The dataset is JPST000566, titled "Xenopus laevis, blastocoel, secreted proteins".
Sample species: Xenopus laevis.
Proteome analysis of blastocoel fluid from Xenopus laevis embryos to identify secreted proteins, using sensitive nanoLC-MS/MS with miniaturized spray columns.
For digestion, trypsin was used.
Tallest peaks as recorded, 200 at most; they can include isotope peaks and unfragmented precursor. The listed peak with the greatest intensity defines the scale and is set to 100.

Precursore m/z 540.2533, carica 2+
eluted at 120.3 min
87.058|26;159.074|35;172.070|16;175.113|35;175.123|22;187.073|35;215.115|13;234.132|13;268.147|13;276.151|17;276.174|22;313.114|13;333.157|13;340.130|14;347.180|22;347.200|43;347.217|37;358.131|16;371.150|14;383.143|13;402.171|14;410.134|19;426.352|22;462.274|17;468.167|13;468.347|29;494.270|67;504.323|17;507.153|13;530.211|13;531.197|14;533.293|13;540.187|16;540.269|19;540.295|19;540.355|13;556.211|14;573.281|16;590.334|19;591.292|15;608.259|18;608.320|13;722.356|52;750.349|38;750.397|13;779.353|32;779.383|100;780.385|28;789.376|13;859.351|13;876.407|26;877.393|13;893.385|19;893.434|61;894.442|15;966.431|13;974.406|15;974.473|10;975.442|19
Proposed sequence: DANGNNFATR
Probability: 0.99
PTMs: none; Molecular formula: C43H66N16O17; Monoisotopic mass: 1078.4792 Da; Mass error: +11.9 ppm; Matched intensity: 47%; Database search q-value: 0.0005; Observed mass: 1078.492 Da
Marked peaks: [(87.058, "imm(N)"), (159.074, "a2"), (172.070, "internal NG"), (175.123, "y1"), (187.073, "b2"), (276.174, "y2"), (333.157, "internal NFA"), (340.130, "b4-H2O"), (347.200, "y3"), (358.131, "b4"), (494.270, "y4"), (591.292, "y5-NH3"), (608.320, "y5"), (722.356, "y6"), (779.383, "y7"), (780.385, "y7 isotope"), (876.407, "y8-NH3"), (893.434, "y8"), (894.442, "y8 isotope")]